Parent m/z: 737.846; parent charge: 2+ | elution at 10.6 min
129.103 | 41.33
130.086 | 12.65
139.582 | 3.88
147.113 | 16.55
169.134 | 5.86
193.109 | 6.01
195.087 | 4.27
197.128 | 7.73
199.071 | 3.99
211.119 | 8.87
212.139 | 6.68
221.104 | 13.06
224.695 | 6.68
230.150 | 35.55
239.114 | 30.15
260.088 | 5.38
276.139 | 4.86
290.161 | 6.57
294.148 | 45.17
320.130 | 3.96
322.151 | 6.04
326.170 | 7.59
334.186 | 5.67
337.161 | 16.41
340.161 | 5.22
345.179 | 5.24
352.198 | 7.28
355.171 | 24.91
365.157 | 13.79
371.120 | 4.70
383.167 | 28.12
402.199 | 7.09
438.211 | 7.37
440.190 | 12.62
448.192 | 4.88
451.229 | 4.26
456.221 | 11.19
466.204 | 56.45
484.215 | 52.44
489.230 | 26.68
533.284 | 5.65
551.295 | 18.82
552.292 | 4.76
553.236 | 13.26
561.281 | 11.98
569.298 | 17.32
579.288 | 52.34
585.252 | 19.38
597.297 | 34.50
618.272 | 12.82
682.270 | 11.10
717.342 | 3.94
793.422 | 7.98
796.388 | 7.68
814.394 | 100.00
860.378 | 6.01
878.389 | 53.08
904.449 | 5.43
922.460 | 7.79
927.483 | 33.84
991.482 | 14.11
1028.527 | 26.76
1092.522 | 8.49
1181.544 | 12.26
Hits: {"SGTHTLPVESGDM[Oxidation]K": "confident"}
PTMs: oxidation on M13; Intensity explained: 79%; Bonds covered: 7 of 13; Protein: Pregnancy zone protein (PZP, P20742); Residues: 504-517; Residues whose order the peaks leave open: S1-H4, P7-V8, S10-D12
Fragment annotation:
y1	147.113
y2	294.148
y6	682.270
y8	878.389
y9	991.482
y10	1092.522
b4	383.167
b5	484.215
b6	597.297
b8	793.422
b9	922.460
b12	1181.544
y1-18	129.103
y1-17	130.086
y2-64	230.150
y2-18	276.139
y3-64	345.179
y4-64	402.199
y4-18	448.192
y5-64	489.230
y6-64	618.272
y7-64	717.342
y8-64	814.394
y8-18	860.378
y9-64	927.483
y10-64	1028.527
b4-18	365.157
b6-18	579.288
b9-18	904.449
a4	355.171
a5	456.221
int(PV-28)	169.134
int(PV)	197.128
int(TH-28)	211.119
int(TH-18)	221.104
int(TH)	239.114
int(SGD)	260.088
int(THT-18)	322.151
int(PVE)	326.170
int(HTL-18)	334.186
int(THT)	340.161
int(HTL)	352.198
int(PVESGD)	585.252

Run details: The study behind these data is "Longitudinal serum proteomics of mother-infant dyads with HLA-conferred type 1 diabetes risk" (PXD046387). This one is from Homo sapiens. Sample details: material: serum; clinical group: HLA-conferred type 1 diabetes risk; time: time of delivery. Digestion enzyme: trypsin. Which instrument and fragmentation? Q Exactive HF and HCD.